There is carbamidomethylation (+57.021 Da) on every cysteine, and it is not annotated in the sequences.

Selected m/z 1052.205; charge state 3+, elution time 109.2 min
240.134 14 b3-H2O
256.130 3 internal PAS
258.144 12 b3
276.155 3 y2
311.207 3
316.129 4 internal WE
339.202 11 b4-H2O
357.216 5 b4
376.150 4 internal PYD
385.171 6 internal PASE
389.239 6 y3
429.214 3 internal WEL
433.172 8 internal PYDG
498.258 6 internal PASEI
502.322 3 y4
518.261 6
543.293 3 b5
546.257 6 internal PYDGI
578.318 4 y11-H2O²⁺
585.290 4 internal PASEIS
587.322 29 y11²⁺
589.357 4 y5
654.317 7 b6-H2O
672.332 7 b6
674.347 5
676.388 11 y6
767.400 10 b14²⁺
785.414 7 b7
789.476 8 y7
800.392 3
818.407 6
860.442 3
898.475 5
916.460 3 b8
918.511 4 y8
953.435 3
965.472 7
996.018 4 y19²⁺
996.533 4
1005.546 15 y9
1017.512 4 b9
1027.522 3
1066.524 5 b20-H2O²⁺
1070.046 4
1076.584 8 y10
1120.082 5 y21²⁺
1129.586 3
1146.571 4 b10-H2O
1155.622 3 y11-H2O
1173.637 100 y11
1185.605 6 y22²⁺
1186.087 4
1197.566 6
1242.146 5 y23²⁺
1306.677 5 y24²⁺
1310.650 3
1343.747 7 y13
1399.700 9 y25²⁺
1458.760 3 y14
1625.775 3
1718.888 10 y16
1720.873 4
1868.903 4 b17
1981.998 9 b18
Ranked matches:
  GVTVWELMTFGSKPYDGIPASEISSILEK: 99%
Modifications: none
Formula: C144H224N32O45S
Monoisotopic mass: 3153.5944 Da
Intensity explained: 84%
Backbone bonds with an ion: 23 of 28
Species: Homo sapiens
Neutral mass: 3153.593 Da

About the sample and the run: This sample is of Homo sapiens origin. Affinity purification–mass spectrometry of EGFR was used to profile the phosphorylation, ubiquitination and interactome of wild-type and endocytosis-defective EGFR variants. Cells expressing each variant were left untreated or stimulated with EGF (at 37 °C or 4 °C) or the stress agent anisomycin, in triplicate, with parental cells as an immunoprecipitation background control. Conditions of this sample: material: cells; genotype: EGFR Y998A; treatment: EGF; extract: EGFR immunoprecipitate; method: AP-MS, Q Exactive. MS2 fragmentation method: HCD.